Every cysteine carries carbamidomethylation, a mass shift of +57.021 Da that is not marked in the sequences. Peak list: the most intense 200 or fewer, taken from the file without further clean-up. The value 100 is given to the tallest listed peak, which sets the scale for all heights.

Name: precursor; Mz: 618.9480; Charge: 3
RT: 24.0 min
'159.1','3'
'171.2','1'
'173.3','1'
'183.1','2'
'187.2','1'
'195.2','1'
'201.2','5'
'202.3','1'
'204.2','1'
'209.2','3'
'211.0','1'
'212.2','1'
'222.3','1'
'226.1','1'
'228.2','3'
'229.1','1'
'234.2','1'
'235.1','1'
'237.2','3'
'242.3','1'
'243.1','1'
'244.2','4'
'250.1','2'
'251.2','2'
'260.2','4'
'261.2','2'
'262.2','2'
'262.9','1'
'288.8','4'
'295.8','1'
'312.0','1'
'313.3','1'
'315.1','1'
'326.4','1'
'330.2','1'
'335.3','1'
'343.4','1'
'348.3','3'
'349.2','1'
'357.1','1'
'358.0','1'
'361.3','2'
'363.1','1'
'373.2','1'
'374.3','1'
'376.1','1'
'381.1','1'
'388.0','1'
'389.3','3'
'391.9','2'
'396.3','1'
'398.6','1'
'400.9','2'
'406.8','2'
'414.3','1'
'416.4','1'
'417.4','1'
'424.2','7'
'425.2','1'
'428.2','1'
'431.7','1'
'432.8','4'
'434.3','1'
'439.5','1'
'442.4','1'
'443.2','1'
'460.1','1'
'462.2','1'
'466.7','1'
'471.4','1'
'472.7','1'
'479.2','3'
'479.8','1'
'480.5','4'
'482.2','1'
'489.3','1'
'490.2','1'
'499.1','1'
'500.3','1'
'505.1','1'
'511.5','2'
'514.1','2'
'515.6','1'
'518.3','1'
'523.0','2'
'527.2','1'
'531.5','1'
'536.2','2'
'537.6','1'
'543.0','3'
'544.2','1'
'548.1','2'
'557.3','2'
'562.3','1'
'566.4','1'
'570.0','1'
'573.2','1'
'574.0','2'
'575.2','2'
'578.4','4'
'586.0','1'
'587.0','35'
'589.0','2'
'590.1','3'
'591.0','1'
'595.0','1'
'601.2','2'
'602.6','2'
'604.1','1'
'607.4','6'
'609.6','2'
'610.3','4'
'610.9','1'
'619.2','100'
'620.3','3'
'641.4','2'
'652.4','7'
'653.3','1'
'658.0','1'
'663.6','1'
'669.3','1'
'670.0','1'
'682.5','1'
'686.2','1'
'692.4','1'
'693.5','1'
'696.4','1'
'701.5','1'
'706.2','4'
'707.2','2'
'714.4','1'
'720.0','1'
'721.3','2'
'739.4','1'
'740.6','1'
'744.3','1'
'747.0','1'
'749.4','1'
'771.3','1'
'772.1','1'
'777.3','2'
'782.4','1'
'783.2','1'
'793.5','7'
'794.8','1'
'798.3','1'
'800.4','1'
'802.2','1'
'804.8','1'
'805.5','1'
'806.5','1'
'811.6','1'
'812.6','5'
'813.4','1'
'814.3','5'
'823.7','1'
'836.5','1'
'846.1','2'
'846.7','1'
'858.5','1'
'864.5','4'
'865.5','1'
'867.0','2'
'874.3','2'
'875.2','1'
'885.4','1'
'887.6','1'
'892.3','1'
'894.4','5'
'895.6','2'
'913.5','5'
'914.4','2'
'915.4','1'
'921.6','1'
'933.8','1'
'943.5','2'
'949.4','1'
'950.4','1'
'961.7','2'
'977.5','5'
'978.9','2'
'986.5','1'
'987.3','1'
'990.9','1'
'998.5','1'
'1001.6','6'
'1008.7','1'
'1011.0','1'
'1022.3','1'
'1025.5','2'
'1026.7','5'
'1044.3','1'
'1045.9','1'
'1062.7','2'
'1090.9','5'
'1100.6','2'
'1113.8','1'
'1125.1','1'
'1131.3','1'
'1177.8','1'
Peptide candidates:
1) EVGRPMCMTSVQMSNK [firm, 99%]
Modified residues: only the fixed ones; Bond coverage: 8 of 15; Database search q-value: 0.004; Species: Homo sapiens; Observed mass: 1853.822 Da; Order not fixed by the main ion series: E1-V2, G3-C7, S14-K16
Fragment ions:
348.3,y3
479.2,y4
607.4,y5
706.2,y6
793.5,y7
894.4,y8
1025.5,y9
814.3,y14++
543.0,y14+++
244.2,y2-NH3
424.2,b4-H2O
652.4,b6-H2O
201.2,a2
425.2,b4-H2O isotope
653.3,b6-H2O isotope
707.2,y6 isotope
895.6,y8 isotope

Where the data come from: Organisms in this study: Homo sapiens and Human coronavirus OC43. Proteins were digested with trypsin. Instrument = Orbitrap Fusion Lumos; fragmentation = HCD. Fragment tolerance: 0.5 m/z.